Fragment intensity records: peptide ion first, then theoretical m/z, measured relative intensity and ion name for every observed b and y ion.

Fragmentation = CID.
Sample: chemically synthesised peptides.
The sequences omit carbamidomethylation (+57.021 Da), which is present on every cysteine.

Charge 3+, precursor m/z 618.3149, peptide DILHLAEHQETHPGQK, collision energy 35
215.1264 (I=12) [y4++]
229.1183 (I=80) [b2]
240.1343 (I=20) [b4++]
275.1714 (I=9) [y2]
332.1928 (I=40) [y3]
332.1949 (I=40) [b6++]
334.1797 (I=17) [y6++]
342.2024 (I=43) [b3]
429.2456 (I=413) [y4]
462.7303 (I=107) [y8++]
465.2456 (I=77) [b8++]
479.2613 (I=187) [b4]
529.2749 (I=193) [b9++]
531.2598 (I=250) [y9++]
566.3045 (I=89) [y5]
592.3453 (I=184) [b5]
593.7962 (I=242) [b10++]
631.2996 (I=237) [y11++]
644.3200 (I=56) [b11++]
663.3824 (I=44) [b6]
667.3522 (I=169) [y6]
687.8417 (I=594) [y12++]
712.8495 (I=322) [b12++]
756.3711 (I=999) [y13++]
761.3759 (I=23) [b13++]
792.4250 (I=129) [b7]
796.3948 (I=288) [y7]
812.9131 (I=833) [y14++]
853.9159 (I=222) [b15++]
869.4552 (I=25) [y15++]
924.4534 (I=79) [y8]
929.4839 (I=137) [b8]
1057.5425 (I=18) [b9]
1061.5123 (I=16) [y9]
1186.5851 (I=32) [b10]
1261.5920 (I=8) [y11]
1287.6328 (I=23) [b11]
1424.6917 (I=3) [b12]

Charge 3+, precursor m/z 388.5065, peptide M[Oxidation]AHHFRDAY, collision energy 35
178.5730 (I=8) [b3++]
182.0812 (I=365) [y1]
219.0798 (I=88) [b2]
247.1024 (I=103) [b4++]
253.1183 (I=135) [y2]
262.6268 (I=2) [y4++]
320.6367 (I=31) [b5++]
336.1610 (I=84) [y5++]
356.1387 (I=116) [b3]
398.6872 (I=23) [b6++]
404.6905 (I=391) [y6++]
456.2007 (I=339) [b7++]
473.2199 (I=600) [y7++]
491.7192 (I=999) [b8++]
493.1976 (I=108) [b4]
508.7385 (I=496) [y8++]
524.2463 (I=80) [y4]
640.2661 (I=1) [b5]
671.3148 (I=182) [y5]
808.3737 (I=39) [y6]

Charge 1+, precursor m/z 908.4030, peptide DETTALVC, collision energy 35
278.1169 (I=5) [y2]
346.1245 (I=7) [b3]
391.2010 (I=54) [y3]
447.1722 (I=4) [b4]
462.2381 (I=24) [y4]
518.2093 (I=36) [b5]
563.2858 (I=23) [y5]
631.2933 (I=398) [b6]
664.3334 (I=23) [y6]
730.3618 (I=999) [b7]
793.3760 (I=13) [y7]

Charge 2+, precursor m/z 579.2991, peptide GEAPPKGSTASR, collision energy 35
175.1190 (I=14) [y1]
187.0713 (I=16) [b2]
258.1085 (I=14) [b3]
262.1510 (I=3) [y2]
333.1881 (I=23) [y3]
353.6957 (I=28) [y7++]
355.1612 (I=16) [b4]
402.2221 (I=68) [y8++]
413.2087 (I=7) [b9++]
450.7485 (I=999) [y9++]
452.2140 (I=10) [b5]
486.2671 (I=955) [y10++]
492.2433 (I=8) [b11++]
706.3842 (I=38) [y7]
803.4370 (I=189) [y8]
825.4101 (I=2) [b9]
896.4472 (I=14) [b10]
900.4897 (I=94) [y9]
971.5269 (I=12) [y10]
983.4792 (I=4) [b11]

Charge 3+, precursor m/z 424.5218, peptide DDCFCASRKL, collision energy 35
132.1019 (I=41) [y1]
208.6526 (I=3) [y3++]
231.0612 (I=160) [b2]
252.1686 (I=30) [y4++]
260.1969 (I=21) [y2]
287.6872 (I=78) [y5++]
367.7025 (I=451) [y6++]
391.0918 (I=96) [b3]
416.2980 (I=185) [y3]
441.2367 (I=679) [y7++]
503.3300 (I=22) [y4]
506.6842 (I=27) [b8++]
521.2521 (I=999) [y8++]
538.1602 (I=19) [b4]
570.7317 (I=174) [b9++]
574.3671 (I=77) [y5]
578.7655 (I=201) [y9++]
698.1909 (I=13) [b5]
734.3978 (I=15) [y6]
769.2280 (I=4) [b6]
881.4662 (I=1) [y7]
1012.3611 (I=1) [b8]

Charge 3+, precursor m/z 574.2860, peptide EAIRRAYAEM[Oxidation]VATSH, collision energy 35
172.5819 (I=1) [y3++]
201.0870 (I=3) [b2]
208.1004 (I=5) [y4++]
235.6397 (I=1) [b4++]
243.1088 (I=48) [y2]
257.6346 (I=1) [y5++]
313.6903 (I=12) [b5++]
331.1523 (I=3) [y6++]
344.1565 (I=21) [y3]
349.2088 (I=6) [b6++]
415.1936 (I=29) [y4]
430.7405 (I=11) [b7++]
431.1922 (I=11) [y8++]
466.2591 (I=25) [b8++]
470.2722 (I=8) [b4]
514.2620 (I=28) [y5]
530.7803 (I=69) [b9++]
604.2980 (I=42) [b10++]
626.2930 (I=15) [y11++]
626.3733 (I=15) [b5]
653.8323 (I=82) [b11++]
661.2974 (I=32) [y6]
689.3508 (I=145) [b12++]
697.4104 (I=3) [b6]
704.3435 (I=9) [y12++]
739.8746 (I=374) [b13++]
760.8856 (I=100) [y13++]
783.3907 (I=999) [b14++]
790.3400 (I=9) [y7]
796.4041 (I=1) [y14++]
860.4737 (I=3) [b7]
861.3771 (I=12) [y8]
931.5108 (I=1) [b8]
1024.4404 (I=2) [y9]
1060.5535 (I=2) [b9]
1095.4775 (I=1) [y10]
1207.5889 (I=1) [b10]

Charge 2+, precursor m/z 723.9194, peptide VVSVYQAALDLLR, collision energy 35
286.1761 (I=64) [b3]
288.2030 (I=138) [y2]
385.2445 (I=71) [b4]
386.2398 (I=20) [y7++]
401.2871 (I=204) [y3]
450.2691 (I=28) [y8++]
516.3140 (I=865) [y4]
531.8007 (I=149) [y9++]
548.3079 (I=110) [b5]
581.3350 (I=15) [y10++]
624.8510 (I=295) [y11++]
629.3981 (I=492) [y5]
674.3852 (I=57) [y12++]
676.3665 (I=199) [b6]
700.4352 (I=727) [y6]
747.4036 (I=155) [b7]
771.4723 (I=758) [y7]
818.4407 (I=155) [b8]
899.5309 (I=673) [y8]
931.5247 (I=273) [b9]
1046.5516 (I=143) [b10]
1062.5942 (I=999) [y9]
1159.6357 (I=93) [b11]
1161.6626 (I=145) [y10]
1248.6947 (I=644) [y11]
1272.7198 (I=115) [b12]
1347.7631 (I=3) [y12]

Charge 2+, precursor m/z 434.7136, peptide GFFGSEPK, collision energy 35
147.1128 (I=4) [y1]
205.0972 (I=271) [b2]
244.1656 (I=57) [y2]
259.1345 (I=1) [y5++]
332.6687 (I=319) [y6++]
352.1656 (I=197) [b3]
373.2082 (I=22) [y3]
406.2029 (I=46) [y7++]
409.1870 (I=47) [b4]
460.2402 (I=69) [y4]
496.2191 (I=20) [b5]
517.2617 (I=485) [y5]
625.2617 (I=44) [b6]
664.3301 (I=999) [y6]
722.3144 (I=5) [b7]
811.3985 (I=1) [y7]